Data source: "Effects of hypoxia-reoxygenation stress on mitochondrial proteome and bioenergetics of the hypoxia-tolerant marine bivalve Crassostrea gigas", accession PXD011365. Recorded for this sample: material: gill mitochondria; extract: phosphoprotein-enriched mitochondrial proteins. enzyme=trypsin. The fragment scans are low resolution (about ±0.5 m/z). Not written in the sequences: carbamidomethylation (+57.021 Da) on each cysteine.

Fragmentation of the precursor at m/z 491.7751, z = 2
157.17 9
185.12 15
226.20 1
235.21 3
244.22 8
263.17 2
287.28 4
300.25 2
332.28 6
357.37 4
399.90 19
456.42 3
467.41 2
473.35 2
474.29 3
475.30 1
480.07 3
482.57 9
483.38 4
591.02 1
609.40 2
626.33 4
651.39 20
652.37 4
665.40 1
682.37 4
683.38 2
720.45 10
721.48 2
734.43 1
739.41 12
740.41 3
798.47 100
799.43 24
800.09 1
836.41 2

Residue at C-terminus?
Lysine (K)

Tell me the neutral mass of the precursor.
Multiplying (m/z − 1.00728) by 2 gives a neutral mass of 981.536 Da.

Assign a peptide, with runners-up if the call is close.
ALFYMLPK
Match confidence: firm

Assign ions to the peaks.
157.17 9 a2
185.12 15 b2
226.20 1 y2-H2O
235.21 3 unknown
244.22 8 y2
263.17 2 unknown
287.28 4 unknown
300.25 2 unknown
332.28 6 b3
357.37 4 y3
399.90 19 y6²⁺
456.42 3 y7²⁺
467.41 2 unknown
473.35 2 unknown
474.29 3 unknown
475.30 1 unknown
480.07 3 unknown
482.57 9 precursor-H2O²⁺
483.38 4 unknown
591.02 1 unknown
609.40 2 unknown
626.33 4 b5
651.39 20 y5
652.37 4 y5 isotope
665.40 1 unknown
682.37 4 unknown
683.38 2 unknown
720.45 10 unknown
721.48 2 unknown
734.43 1 unknown
739.41 12 b6
740.41 3 b6 isotope
798.47 100 y6
799.43 24 y6 isotope
800.09 1 unknown
836.41 2 b7

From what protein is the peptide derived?
Large ribosomal subunit protein uL4m (A0A8W8HZB5), residues 183 to 190; the same sequence is also encoded elsewhere (other genes: 2).

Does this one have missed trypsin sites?
No missed cleavages.